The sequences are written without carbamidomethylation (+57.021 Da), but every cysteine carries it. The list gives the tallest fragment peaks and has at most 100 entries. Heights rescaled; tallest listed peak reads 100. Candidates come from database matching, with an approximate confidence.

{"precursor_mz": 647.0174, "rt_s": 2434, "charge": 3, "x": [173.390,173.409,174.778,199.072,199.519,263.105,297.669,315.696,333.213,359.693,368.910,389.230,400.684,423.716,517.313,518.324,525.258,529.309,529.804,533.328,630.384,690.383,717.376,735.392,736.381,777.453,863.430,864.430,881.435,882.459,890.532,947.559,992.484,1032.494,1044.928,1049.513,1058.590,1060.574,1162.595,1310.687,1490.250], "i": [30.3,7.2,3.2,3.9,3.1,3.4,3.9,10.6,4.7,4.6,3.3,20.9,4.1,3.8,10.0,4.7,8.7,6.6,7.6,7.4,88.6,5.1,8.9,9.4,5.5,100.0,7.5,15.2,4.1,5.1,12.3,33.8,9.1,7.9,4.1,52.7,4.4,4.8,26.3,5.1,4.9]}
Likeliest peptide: KGLAFMSEQGIFPSLSVK - 99%
Chemical formula: C89H143N21O25S | Monoisotopic mass: 1938.0285 Da | Precursor mass error: +1.0 ppm | Matched intensity: 79% | Observed mass: 1938.030 Da
Explained peaks: y6^2 315.696, y3 333.213, y7^2 389.230, b8-H2O^2 423.716, b5 517.313, b10^2 525.258, y10-H2O^2 529.309, y10-NH3^2 529.804, y5 533.328, y6 630.384, b7-H2O 717.376, b7 735.392, y7 777.453, b8 864.430, y8 890.532, y9 947.559, b9 992.484, b10-NH3 1032.494, b10 1049.513, y10-NH3 1058.590, b11 1162.595

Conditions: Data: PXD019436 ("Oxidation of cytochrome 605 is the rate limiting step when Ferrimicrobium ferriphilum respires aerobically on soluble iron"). Species sampled: Ferrimicrobium acidiphilum DSM 19497. Recorded for this sample: run type: fraction series; strain: DSM 19497; material: cells; fraction: basic reverse phase fraction 04. Proteins were subjected to digestion with trypsin. Fragmentation: HCD; instrument: Orbitrap Fusion.